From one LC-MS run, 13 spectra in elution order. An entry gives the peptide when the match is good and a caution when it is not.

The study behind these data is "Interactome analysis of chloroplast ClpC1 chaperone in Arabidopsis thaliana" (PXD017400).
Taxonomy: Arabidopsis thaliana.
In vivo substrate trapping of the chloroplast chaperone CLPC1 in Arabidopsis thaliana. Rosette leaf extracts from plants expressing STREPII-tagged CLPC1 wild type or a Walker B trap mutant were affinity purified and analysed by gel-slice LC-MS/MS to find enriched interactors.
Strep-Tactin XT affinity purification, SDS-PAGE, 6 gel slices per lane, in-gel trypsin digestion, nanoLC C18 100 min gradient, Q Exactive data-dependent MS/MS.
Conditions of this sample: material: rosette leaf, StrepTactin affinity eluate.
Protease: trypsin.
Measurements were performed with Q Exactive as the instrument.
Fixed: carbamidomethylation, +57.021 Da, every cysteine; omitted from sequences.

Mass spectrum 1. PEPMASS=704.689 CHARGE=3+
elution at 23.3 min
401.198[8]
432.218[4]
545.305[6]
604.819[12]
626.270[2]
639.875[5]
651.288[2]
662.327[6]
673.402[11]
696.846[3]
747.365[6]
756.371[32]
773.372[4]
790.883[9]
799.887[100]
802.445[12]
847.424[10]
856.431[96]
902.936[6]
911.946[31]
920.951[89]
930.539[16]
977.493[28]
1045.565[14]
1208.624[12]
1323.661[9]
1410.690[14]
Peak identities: 432.218 -> y3 +QER | 545.305 -> y4 +L | 673.402 -> y5 +K | 802.445 -> y6 +E | 930.539 -> y7 +K | 1045.565 -> y8 +D | 1208.624 -> y9 +Y | 604.819 -> y9^2+ | 1323.661 -> y10 +D | 662.327 -> y10^2+ | 1410.690 -> y11 +S | 756.371 -> y12^2+ +T | 799.887 -> y13^2+ +S | 856.431 -> y14^2+ +L | 920.951 -> y15^2+ +E | 977.493 -> y16^2+ +I | 696.846 -> y11-H2O^2+ | 747.365 -> y12-H2O^2+ | 790.883 -> y13-H2O^2+ | 847.424 -> y14-H2O^2+ | 911.946 -> y15-H2O^2+
Ranking: {"SAIELSTSDYDKEKLQER": 0.99}
Bond coverage: 14 of 17
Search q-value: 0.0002
Neutral mass: 2111.045 Da

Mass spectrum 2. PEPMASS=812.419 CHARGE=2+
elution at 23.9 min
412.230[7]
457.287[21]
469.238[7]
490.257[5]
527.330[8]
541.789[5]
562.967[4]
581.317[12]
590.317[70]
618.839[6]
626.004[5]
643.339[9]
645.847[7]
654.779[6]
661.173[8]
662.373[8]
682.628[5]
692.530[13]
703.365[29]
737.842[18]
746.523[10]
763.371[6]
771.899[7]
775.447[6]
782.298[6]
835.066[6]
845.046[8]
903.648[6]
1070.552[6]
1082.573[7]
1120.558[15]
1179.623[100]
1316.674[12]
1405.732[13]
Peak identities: 412.230 -> y4 | 662.373 -> y6 +HI | 775.447 -> y7 +L | 1082.573 -> y10 +SGY | 541.789 -> y10^2+ | 1179.623 -> y11 +P | 590.317 -> y11^2+ | 1405.732 -> y13 +PE | 703.365 -> y13^2+ | 581.317 -> y11-H2O^2+
Ranking: {"FAPEPSGYLHIGHAK": 0.90}
Bond coverage: 6 of 14
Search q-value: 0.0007
Neutral mass: 1622.823 Da

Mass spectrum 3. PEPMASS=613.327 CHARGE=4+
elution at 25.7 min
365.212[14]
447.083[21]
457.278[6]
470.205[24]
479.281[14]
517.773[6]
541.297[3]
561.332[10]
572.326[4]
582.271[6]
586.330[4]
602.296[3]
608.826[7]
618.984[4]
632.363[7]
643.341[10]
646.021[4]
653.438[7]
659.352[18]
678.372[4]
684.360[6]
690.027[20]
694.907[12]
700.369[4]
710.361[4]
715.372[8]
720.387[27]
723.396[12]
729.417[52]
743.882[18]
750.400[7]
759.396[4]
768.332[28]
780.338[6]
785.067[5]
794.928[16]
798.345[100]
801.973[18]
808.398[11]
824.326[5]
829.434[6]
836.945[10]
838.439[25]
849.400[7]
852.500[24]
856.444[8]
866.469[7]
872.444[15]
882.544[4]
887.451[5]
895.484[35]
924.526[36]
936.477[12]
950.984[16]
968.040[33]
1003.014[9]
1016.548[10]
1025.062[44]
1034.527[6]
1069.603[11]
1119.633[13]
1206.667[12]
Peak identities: 561.332 -> y5 | 632.363 -> y6 +A | 729.417 -> y7 +P | 365.212 -> y7^2+ | 866.469 -> y8 +H | 694.907 -> y13^2+ | 801.973 -> y15^2+ +TI | 852.500 -> y16^2+ +T | 924.526 -> y18^2+ +GS | 968.040 -> y19^2+ +S | 1025.062 -> y20^2+ +N | 1016.548 -> y20-NH3^2+ | 936.477 -> b18-H2O^2+ | 608.826 -> prec-H2O^4+
Ranking: {"WSQNSGSTTIGRPVIHPASVDLK": 0.90}
Bond coverage: 10 of 22
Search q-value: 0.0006
Neutral mass: 2449.279 Da

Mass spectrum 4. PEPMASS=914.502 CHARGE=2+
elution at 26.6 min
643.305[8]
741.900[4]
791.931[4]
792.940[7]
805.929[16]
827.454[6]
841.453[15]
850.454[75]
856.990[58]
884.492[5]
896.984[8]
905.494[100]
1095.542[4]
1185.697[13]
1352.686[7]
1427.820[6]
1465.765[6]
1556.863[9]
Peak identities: 1185.697 -> y11 | 1427.820 -> y13 +IE | 1556.863 -> y14 +E | 856.990 -> y15^2+ +R | 643.305 -> b5 | 741.900 -> b13^2+ | 805.929 -> b14^2+ +Q | 841.453 -> b15^2+ +A | 1095.542 -> b9-NH3 | 1352.686 -> b12-NH3 | 1465.765 -> b13-NH3 | 905.494 -> prec-H2O^2+
Ranking: {"DREIELRAEVSAIQAK": 0.90}
Bond coverage: 7 of 15
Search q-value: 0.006
Neutral mass: 1826.989 Da

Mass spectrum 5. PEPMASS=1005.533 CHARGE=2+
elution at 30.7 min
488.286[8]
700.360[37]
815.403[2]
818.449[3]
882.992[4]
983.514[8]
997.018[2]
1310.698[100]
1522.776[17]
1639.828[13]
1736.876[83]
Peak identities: 488.286 -> y4 | 700.360 -> y6 +PD | 815.403 -> y7 +D | 1639.828 -> y15 | 1310.698 -> b12 | 1522.776 -> b14 +PD | 1736.876 -> b16 +VD | 997.018 -> prec-NH3^2+
Ranking: {"TIRPGLVELSEDPDVDVR": 0.90}
Bond coverage: 5 of 17
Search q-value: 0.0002
Neutral mass: 2009.051 Da

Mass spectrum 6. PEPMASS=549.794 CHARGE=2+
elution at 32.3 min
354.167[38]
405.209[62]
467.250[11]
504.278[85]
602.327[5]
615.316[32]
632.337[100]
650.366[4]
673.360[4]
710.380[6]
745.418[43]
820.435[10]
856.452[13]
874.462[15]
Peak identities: 632.337 -> y5 | 745.418 -> y6 +L | 874.462 -> y7 +E | 354.167 -> b3 +(-17.03)-QIE | 467.250 -> b4 +L | 615.316 -> y5-NH3 | 856.452 -> y7-H2O
Ranking: {"(-17.03)-QIELEEARK": 0.90}
Bond coverage: 3 of 8
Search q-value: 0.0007
Neutral mass: 1097.573 Da

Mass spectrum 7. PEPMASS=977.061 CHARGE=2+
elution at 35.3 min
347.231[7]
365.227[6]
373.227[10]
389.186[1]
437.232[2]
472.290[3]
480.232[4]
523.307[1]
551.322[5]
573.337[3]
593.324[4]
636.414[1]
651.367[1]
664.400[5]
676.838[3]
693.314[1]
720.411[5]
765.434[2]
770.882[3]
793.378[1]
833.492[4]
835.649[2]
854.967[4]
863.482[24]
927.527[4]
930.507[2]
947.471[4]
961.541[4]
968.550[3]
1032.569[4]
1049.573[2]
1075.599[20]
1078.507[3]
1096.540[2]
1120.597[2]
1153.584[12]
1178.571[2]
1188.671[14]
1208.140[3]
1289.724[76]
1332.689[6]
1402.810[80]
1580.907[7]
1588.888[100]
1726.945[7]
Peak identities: 373.227 -> y3 +PTR | 472.290 -> y4 +V | 573.337 -> y5 +T | 720.411 -> y6 +F | 833.492 -> y7 +L | 961.541 -> y8 +Q | 1075.599 -> y9 +N | 1188.671 -> y10 +I | 1289.724 -> y11 +T | 1402.810 -> y12 +I | 1588.888 -> y13 +W | 863.482 -> y14^2+ +H | 927.527 -> y15^2+ +K | 365.227 -> b3 +VKH | 664.400 -> b5 +WI | 765.434 -> b6 +T | 1580.907 -> b13 | 854.967 -> y14-NH3^2+ | 968.550 -> prec-NH3^2+ | 437.232 -> int HWI
Ranking: {"VKHWITINQLFTVPTR": 0.99}
Bond coverage: 13 of 15
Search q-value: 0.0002
Neutral mass: 1952.107 Da

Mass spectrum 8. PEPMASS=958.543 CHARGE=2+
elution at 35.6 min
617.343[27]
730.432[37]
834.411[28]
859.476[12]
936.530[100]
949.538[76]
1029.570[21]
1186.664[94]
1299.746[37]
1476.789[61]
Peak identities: 617.343 -> y5 | 730.432 -> y6 +I | 859.476 -> y7 +E | 1029.570 -> y9 +AV | 1476.789 -> y14 | 1186.664 -> b12 | 1299.746 -> b13 +I | 949.538 -> prec-H2O^2+
Ranking: {"IIGRGSGFVAVEIPFTPR": 0.90}
Bond coverage: 5 of 17
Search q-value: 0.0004
Neutral mass: 1915.071 Da

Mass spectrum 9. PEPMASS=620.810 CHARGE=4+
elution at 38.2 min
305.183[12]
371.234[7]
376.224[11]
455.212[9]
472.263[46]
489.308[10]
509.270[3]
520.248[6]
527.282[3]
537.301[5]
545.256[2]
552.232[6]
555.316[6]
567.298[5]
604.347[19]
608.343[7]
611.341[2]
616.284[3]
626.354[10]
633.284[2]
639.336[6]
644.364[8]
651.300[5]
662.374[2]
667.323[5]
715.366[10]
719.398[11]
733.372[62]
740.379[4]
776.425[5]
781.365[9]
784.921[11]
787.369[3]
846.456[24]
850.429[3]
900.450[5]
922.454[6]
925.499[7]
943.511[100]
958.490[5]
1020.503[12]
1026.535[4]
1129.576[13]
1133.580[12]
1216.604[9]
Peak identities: 305.183 -> y3 +TGK | 376.224 -> y4 +A | 489.308 -> y5 +L | 733.372 -> y7 +ED | 846.456 -> y8 +I | 943.511 -> y9 +P | 472.263 -> y9^2+ | 1129.576 -> y11 +GE | 1216.604 -> y12 +S | 371.234 -> b4 | 644.364 -> b7 +TTA | 922.454 -> b9 +YD | 715.366 -> y7-H2O | 925.499 -> y9-H2O | 555.316 -> b6-H2O | 626.354 -> b7-H2O | 455.212 -> int PIED | 639.336 -> int PIEDLA
Ranking: {"SALVTTAYDVENSGEPIEDLATGK": 0.90}
Bond coverage: 11 of 23
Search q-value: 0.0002
Neutral mass: 2479.211 Da

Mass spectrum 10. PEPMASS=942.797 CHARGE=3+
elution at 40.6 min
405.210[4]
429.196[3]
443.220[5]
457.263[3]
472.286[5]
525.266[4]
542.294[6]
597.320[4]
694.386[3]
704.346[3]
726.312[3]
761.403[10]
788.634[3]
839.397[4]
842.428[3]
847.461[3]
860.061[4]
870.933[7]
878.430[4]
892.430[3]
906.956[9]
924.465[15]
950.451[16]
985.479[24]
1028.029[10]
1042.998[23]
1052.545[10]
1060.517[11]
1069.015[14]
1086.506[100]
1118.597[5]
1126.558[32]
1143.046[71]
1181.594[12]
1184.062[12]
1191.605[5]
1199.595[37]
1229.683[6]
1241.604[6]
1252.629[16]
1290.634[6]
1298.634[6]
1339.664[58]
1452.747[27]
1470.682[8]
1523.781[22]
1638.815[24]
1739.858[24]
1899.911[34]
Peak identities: 761.403 -> y5 | 924.465 -> y6 +Y | 1052.545 -> y7 +K | 1181.594 -> y8 +E | 1252.629 -> y9 +A | 1339.664 -> y10 +S | 1452.747 -> y11 +L | 1523.781 -> y12 +A | 1638.815 -> y13 +D | 1739.858 -> y14 +T | 1899.911 -> y15 +C | 950.451 -> y15^2+ | 1042.998 -> y17^2+ +NA | 1086.506 -> y18^2+ +S | 1143.046 -> y19^2+ +I | 1199.595 -> y20^2+ +L | 542.294 -> b5 | 1298.634 -> y22-NH3^2+ | 525.266 -> b5-NH3 | 1470.682 -> b14-NH3
Ranking: {"VNSQLISNACTDALSAEKYYYFIR": 0.99}
Bond coverage: 15 of 23
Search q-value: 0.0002
Neutral mass: 2825.369 Da

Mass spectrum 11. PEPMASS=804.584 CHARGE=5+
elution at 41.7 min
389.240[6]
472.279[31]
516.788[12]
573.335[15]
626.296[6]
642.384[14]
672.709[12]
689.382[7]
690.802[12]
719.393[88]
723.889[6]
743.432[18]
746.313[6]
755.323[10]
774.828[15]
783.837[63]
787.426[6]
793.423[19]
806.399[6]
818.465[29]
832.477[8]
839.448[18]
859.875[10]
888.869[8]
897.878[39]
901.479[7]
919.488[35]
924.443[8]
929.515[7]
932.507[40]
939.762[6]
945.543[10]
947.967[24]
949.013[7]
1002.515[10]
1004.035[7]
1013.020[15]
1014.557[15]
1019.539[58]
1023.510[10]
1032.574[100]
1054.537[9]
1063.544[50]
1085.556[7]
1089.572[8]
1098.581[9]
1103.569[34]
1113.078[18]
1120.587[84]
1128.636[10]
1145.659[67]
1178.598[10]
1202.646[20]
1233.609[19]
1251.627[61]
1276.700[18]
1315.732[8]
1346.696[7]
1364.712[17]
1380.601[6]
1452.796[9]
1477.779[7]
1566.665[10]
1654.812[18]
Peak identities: 472.279 -> y4 | 642.384 -> y6 +GI | 743.432 -> y7 +T | 929.515 -> y8 +W | 1103.569 -> y10 +SS | 1202.646 -> y11 +V | 1315.732 -> y12 +I | 1452.796 -> y13 +H | 1013.020 -> y18^2+ | 1063.544 -> y19^2+ +T | 1113.078 -> y20^2+ +V | 1178.598 -> y21^2+ +M | 1380.601 -> b13 | 690.802 -> b13^2+ | 755.323 -> b14^2+ +E | 1566.665 -> b15 +G | 783.837 -> b15^2+ | 897.878 -> b17^2+ +PM | 939.762 -> b26^3+ | 1085.556 -> y10-H2O | 1054.537 -> y19-H2O^2+ | 746.313 -> b14-H2O^2+ | 774.828 -> b15-H2O^2+ | 888.869 -> b17-H2O^2+
Ranking: {"GKEM(+15.99)SKAESETGEEGPMVTESDIQHIVSSWTGIPVEK": 0.90}
Bond coverage: 15 of 36
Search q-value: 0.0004
Neutral mass: 4017.884 Da
Apparently also in the isolation window: TVDFKNTLLIM(+15.99)TSNVGSSVIEK, charge 3, m/z 804.76; its peaks: 389.240 -> y3 | 719.393 -> y7 | 818.465 -> y8 | 919.488 -> b8 | 932.507 -> y9 | 1019.539 -> y10 | 1032.574 -> b9 | 1120.587 -> y11 | 1145.659 -> b10

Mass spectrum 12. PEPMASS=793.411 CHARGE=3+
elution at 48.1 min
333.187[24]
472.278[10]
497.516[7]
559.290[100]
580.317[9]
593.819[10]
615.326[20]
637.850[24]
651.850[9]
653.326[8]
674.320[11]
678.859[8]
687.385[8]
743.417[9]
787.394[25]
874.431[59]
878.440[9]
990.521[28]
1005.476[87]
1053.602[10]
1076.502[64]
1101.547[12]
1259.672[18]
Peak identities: 333.187 -> y2 +WK | 559.290 -> y4 +PE | 674.320 -> y5 +D | 787.394 -> y6 +I | 874.431 -> y7 +S | 1005.476 -> y8 +M | 1076.502 -> y9 +A | 651.850 -> b11^2+ | 687.385 -> b12^2+ +A | 593.819 -> b10-NH3^2+ | 678.859 -> b12-NH3^2+
Ranking: {"VPFLDKEFLNVAMSIDPEWK": 0.75, "VPFLDKEFINVAMSIDPEWK": 0.15}
The sequence fits with Ile and with Leu.
Neutral mass: 2377.211 Da

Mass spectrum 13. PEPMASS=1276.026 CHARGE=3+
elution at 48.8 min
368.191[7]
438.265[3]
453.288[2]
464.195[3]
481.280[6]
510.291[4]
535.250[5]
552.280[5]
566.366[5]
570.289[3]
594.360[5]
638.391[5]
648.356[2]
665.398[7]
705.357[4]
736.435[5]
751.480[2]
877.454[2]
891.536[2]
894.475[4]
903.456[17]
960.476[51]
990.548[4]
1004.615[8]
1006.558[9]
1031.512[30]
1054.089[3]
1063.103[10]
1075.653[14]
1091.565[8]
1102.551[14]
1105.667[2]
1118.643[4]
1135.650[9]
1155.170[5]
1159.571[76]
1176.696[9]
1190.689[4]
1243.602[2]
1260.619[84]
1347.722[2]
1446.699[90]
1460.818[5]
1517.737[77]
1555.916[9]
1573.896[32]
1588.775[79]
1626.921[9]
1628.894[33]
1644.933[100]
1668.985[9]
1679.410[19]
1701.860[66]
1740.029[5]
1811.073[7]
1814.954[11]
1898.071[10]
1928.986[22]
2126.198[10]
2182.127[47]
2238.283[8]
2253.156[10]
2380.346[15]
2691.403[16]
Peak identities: 535.250 -> y5 | 705.357 -> y7 +GL | 903.456 -> y9 +PT | 960.476 -> y10 +G | 1031.512 -> y11 +A | 1102.551 -> y12 +A | 1159.571 -> y13 +G | 1260.619 -> y14 +T | 1446.699 -> y15 +W | 1517.737 -> y16 +A | 1588.775 -> y17 +A | 1701.860 -> y18 +L | 1814.954 -> y19 +I | 1928.986 -> y20 +N | 2182.127 -> y23 +PGV | 1091.565 -> y23^2+ | 2253.156 -> y24 +A | 2691.403 -> y28 | 1628.894 -> y33^2+ | 1679.410 -> y34^2+ +T | 570.289 -> b6 | 894.475 -> b9 +PNI | 1135.650 -> b11 +LK | 1347.722 -> b13 +PD | 1460.818 -> b14 +L | 1573.896 -> b15 +I | 1644.933 -> b16 +A | 1898.071 -> b19 +PGV | 1006.558 -> b20^2+ +N | 1063.103 -> b21^2+ +I | 2238.283 -> b22 +L | 1155.170 -> b23^2+ +A | 2380.346 -> b24 +A | 1190.689 -> b24^2+ | 1243.602 -> y14-NH3 | 552.280 -> b6-H2O | 877.454 -> b9-NH3 | 1626.921 -> b16-H2O | 1054.089 -> b21-H2O^2+ | 368.191 -> int PGVN | 481.280 -> int PGVNI | 510.291 -> int PDLIA | 566.366 -> int PNILK | 594.360 -> int PGVNIL
Ranking: {"GPNSITPNILKPDLIAPGVNILAAWTGAAGPTGLASDSR": 0.99}
Bond coverage: 22 of 38
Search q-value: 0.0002
Neutral mass: 3825.056 Da